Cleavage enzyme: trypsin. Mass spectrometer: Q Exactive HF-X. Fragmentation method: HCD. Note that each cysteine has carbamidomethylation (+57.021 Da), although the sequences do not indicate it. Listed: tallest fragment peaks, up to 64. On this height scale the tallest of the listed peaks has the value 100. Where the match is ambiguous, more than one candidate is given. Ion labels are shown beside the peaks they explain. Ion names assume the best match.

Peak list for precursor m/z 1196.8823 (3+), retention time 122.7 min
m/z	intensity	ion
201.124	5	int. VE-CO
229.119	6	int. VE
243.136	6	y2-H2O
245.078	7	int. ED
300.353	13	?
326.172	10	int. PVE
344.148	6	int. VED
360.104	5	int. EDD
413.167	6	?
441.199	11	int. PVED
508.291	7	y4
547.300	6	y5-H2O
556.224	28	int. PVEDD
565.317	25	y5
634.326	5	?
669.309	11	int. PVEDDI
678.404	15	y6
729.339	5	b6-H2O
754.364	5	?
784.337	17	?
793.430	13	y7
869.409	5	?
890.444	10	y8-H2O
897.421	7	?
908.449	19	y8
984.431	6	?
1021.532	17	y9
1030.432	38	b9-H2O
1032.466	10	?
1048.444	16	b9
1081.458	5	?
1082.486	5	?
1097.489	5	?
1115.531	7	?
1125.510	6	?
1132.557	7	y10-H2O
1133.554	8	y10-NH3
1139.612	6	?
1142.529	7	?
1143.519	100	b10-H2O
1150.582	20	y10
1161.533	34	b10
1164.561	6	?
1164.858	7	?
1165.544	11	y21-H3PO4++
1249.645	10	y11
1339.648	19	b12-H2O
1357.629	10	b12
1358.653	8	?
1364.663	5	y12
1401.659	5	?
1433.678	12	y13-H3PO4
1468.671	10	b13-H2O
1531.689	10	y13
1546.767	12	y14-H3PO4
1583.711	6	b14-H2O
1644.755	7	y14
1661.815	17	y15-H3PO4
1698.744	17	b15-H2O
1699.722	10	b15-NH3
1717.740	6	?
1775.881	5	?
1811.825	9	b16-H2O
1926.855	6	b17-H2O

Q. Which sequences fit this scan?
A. EPWDGR[+6.0201]DGELPVEDDIDLS[+79.9663]DVELDDLGK[+4.0251]DEL
How sure: 90%